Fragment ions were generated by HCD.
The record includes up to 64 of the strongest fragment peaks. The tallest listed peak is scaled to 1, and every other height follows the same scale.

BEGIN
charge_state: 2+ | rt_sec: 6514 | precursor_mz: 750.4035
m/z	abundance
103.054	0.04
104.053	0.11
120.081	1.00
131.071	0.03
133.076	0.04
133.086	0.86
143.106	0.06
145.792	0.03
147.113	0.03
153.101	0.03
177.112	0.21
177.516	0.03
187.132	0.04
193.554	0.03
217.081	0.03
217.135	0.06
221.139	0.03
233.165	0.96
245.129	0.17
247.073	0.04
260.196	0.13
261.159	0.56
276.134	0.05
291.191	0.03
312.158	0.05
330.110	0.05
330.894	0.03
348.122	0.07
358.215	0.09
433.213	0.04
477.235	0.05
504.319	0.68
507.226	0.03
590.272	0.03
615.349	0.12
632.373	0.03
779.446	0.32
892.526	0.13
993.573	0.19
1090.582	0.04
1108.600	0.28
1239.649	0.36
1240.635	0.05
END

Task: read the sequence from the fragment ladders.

The precursor has m/z 750.4035 and charge 2+, which gives a neutral mass of 1498.792 Da.

y ladder, read from the C-terminal end, beginning with water plus a proton (19.018):
y1 147.113: +128.095 = K
y2 260.196: +113.083 = L/I
y4 504.319: +244.123 = perhaps F + P, or L/I + M (order unknown)
y5 632.373: +128.054 = Q
y6 779.446: +147.073 = F
y7 892.526: +113.080 = L/I
y8 993.573: +101.047 = T
y9 1108.600: +115.027 = D
y10 1239.649: +131.049 = M
From the last y ion up to MH+: 260.15 = perhaps F + L/I (order unknown)

b-ion ladder, read starting at the N-terminus, from a single proton (1.007):
b2 261.159: +260.152 = perhaps F + L/I (order unknown)
b4 507.226: +246.067 = perhaps D + M (order unknown)

Putting the steps together: <260.152>MDTLFQ<244.123>LK. This is not a full sequence. Leu and Ile weigh the same, so both are written L.

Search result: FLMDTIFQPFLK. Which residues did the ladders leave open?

- FL: calculated 260.152, observed 260.152
- PF: calculated 244.121, observed 244.123
Calculated mass 1498.789 Da; observed 1498.792 Da.

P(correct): 99%
Peak identities: 147.113 is y1, 260.196 is y2, 504.319 is y4, 632.373 is y5, 779.446 is y6, 892.526 is y7, 993.573 is y8, 1108.600 is y9, 1239.649 is y10, 261.159 is b2, 507.226 is b4, 615.349 is y5-NH3, 1090.582 is y9-H2O, 233.165 is a2, 217.081 is int DT, 217.135 is int LM-CO, 245.129 is int LM, 247.073 is int MD, 276.134 is int FQ, 330.110 is int MDT-H2O, 348.122 is int MDT, 477.235 is int DTIF, 104.053 is Imm-M, 120.081 is Imm-F